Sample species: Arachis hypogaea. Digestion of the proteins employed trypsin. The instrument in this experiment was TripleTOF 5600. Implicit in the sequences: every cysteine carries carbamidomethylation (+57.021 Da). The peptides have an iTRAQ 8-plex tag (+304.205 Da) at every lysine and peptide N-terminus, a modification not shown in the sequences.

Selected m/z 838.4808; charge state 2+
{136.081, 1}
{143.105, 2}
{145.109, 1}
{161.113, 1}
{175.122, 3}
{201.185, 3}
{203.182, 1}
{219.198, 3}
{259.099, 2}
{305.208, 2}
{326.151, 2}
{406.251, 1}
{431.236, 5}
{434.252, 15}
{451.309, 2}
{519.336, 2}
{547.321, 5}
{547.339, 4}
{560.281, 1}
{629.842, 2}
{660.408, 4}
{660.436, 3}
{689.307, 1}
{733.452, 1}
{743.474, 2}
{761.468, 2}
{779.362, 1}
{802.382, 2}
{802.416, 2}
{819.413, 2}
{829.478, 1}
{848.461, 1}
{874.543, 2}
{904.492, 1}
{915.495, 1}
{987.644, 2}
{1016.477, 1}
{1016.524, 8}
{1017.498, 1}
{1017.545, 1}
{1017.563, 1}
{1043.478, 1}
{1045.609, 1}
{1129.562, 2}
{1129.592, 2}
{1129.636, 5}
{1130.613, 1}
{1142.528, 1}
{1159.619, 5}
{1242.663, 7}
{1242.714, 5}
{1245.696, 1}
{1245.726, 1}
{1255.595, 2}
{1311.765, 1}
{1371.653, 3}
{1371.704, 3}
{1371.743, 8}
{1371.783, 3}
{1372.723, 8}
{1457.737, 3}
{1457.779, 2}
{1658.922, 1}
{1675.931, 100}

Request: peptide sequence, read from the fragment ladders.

The precursor m/z of 838.4808 at charge 2+ translates to a neutral mass of 1674.947 Da.

From a start of water plus a proton (19.018), the y ions read from the C-terminal end:
y1 175.122: +156.104 = R
y? 431.236: +256.114 = tentatively Q + Q
y? 560.281: +129.045 = E
y? 802.416: +242.135 = perhaps E + L/I (order unknown)
y? 915.495: +113.079 = L/I
y? 1016.524: +101.029 = T
End of the y ladder to MH+: 659.43 = an open gap

b ladder (N-terminus first), start = proton (1.007):
b1 434.252: +433.245 = E with the terminal +304.21
b2 547.339: +113.087 = L/I
b3 660.436: +113.097 = L/I
b4 761.468: +101.032 = T
b5 874.543: +113.075 = L/I
b6 987.644: +113.101 = L/I
b8 1245.726: +258.082 = tentatively E + E

The complement of y 560.281 lies 129.04 from b 987.644: E

Combined: ELLTLLEE(256.114 Da)R. These steps give only the mass of each gap. Leu and Ile weigh the same, so both are written L.

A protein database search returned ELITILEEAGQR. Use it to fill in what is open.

AGQ accounts for the 256.114 gap (calc. 256.117).
Whole peptide: calculated 1674.946 Da, measured 1674.947.

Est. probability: 0.99
Annotated peaks:
  175.122 y1 +R
  431.236 y4 +AGQ
  560.281 y5 +E
  802.416 y7 +LE
  915.495 y8 +I
  1016.524 y9 +T
  1129.636 y10 +I
  1242.714 y11 +L
  434.252 b1 +E
  547.339 b2 +L
  660.436 b3 +I
  761.468 b4 +T
  874.543 b5 +I
  987.644 b6 +L
  1245.726 b8 +EE
  743.474 b4-H2O
  519.336 a2
  829.478 prec-H2O++